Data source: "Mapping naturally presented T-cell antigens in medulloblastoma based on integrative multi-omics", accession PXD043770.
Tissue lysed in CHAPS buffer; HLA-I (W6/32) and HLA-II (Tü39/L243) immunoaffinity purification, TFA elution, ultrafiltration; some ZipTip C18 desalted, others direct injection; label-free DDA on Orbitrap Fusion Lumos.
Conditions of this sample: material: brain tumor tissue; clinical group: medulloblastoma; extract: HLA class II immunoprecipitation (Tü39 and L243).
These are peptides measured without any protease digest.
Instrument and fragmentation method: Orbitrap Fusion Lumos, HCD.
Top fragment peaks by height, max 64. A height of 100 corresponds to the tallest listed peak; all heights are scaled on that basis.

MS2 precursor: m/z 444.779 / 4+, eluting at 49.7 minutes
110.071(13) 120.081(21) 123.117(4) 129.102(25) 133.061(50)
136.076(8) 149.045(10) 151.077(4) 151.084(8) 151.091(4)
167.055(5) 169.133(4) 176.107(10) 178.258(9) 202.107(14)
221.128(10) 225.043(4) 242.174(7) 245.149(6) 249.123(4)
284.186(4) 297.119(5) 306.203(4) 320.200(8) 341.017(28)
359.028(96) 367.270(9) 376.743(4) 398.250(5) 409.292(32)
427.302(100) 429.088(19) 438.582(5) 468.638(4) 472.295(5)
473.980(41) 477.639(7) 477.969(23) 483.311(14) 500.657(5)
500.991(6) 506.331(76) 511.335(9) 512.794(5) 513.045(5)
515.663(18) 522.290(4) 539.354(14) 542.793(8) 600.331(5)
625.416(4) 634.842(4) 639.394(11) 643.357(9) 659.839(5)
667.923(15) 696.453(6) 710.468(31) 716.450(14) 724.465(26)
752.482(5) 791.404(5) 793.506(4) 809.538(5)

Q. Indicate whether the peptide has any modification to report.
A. Modifications to report: none.

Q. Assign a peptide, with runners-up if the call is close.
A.
- IRQIQLAKRLNLPVN - very strong, 99%

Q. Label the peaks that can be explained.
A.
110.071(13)[none] 120.081(21)[none] 123.117(4)[none] 129.102(25)[none] 133.061(50)[y1]
136.076(8)[none] 149.045(10)[none] 151.077(4)[none] 151.084(8)[none] 151.091(4)[none]
167.055(5)[none] 169.133(4)[none] 176.107(10)[none] 178.258(9)[none] 202.107(14)[none]
221.128(10)[none] 225.043(4)[none] 242.174(7)[none] 245.149(6)[none] 249.123(4)[none]
284.186(4)[none] 297.119(5)[none] 306.203(4)[none] 320.200(8)[b5²⁺] 341.017(28)[none]
359.028(96)[none] 367.270(9)[none] 376.743(4)[b6²⁺] 398.250(5)[b3] 409.292(32)[none]
427.302(100)[none] 429.088(19)[none] 438.582(5)[none] 468.638(4)[none] 472.295(5)[none]
473.980(41)[none] 477.639(7)[none] 477.969(23)[none] 483.311(14)[b12³⁺] 500.657(5)[none]
500.991(6)[none] 506.331(76)[none] 511.335(9)[b4] 512.794(5)[none] 513.045(5)[none]
515.663(18)[b13³⁺] 522.290(4)[none] 539.354(14)[none] 542.793(8)[none] 600.331(5)[none]
625.416(4)[none] 634.842(4)[none] 639.394(11)[b5] 643.357(9)[none] 659.839(5)[none]
667.923(15)[b11²⁺] 696.453(6)[none] 710.468(31)[none] 716.450(14)[none] 724.465(26)[b12²⁺]
752.482(5)[b6] 791.404(5)[none] 793.506(4)[none] 809.538(5)[none]